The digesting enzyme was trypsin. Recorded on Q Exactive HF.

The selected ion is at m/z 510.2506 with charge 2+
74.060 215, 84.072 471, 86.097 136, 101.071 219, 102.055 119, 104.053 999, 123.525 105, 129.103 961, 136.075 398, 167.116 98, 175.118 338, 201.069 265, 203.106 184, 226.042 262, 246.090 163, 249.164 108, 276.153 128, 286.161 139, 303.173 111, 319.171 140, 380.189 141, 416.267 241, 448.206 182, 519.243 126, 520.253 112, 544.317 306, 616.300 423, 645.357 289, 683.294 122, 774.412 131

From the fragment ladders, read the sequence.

The 2+ precursor ion, m/z 510.2506, has neutral mass 1018.487 Da.

y ladder, read from the C-terminal end, beginning with water plus a proton (19.018):
y1 175.118: +156.100 = R
y2 303.173: +128.055 = Q
y3 416.267: +113.094 = L/I
y4 544.317: +128.050 = Q
y5 645.357: +101.040 = T
y6 774.412: +129.055 = E
From the last y ion up to MH+: 245.08 = a mass that would fit M + N

Putting the steps together: (245.08 Da)ETQLQR. This is not a full sequence. Each L may be isoleucine.

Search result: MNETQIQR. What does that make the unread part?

245.08 Da is MN, whose residues add up to 245.083.
Calculated mass 1018.487 Da; observed 1018.487 Da.

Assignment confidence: 0.99
Matched peaks:
y1: 175.118
y2: 303.173
y3: 416.267
y4: 544.317
y5: 645.357
y6: 774.412
b2: 246.090
imm(T): 74.060
imm(L/I): 86.097
imm(Q): 101.071
imm(E): 102.055
imm(M): 104.053